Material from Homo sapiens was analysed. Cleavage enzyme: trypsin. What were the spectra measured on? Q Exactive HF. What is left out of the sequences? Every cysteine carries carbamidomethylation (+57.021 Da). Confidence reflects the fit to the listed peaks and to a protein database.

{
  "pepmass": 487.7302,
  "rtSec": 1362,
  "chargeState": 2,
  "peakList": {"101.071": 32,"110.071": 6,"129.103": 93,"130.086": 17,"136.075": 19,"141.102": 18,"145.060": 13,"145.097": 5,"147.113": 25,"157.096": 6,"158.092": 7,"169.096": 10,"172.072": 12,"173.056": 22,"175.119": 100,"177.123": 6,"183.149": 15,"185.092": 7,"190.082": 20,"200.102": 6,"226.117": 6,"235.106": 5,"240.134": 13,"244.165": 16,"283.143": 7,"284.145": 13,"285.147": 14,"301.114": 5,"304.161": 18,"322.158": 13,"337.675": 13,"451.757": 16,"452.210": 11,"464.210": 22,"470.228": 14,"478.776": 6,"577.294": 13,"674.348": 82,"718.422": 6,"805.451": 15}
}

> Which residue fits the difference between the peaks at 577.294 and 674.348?
The gap is 97.054, which matches proline (P), residue mass 97.053.

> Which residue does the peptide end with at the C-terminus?
Arginine, written R.

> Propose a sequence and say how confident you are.
DGQPISSDR
ID confidence: firm

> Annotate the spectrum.
175.12,y1
464.21,y4
577.29,y5
674.35,y6
337.68,y6++
173.06,b2
301.11,b3
158.09,y1-NH3
145.06,a2
101.07,imm Q

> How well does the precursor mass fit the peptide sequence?
The computed m/z is 487.7305; the error is therefore -0.7 ppm.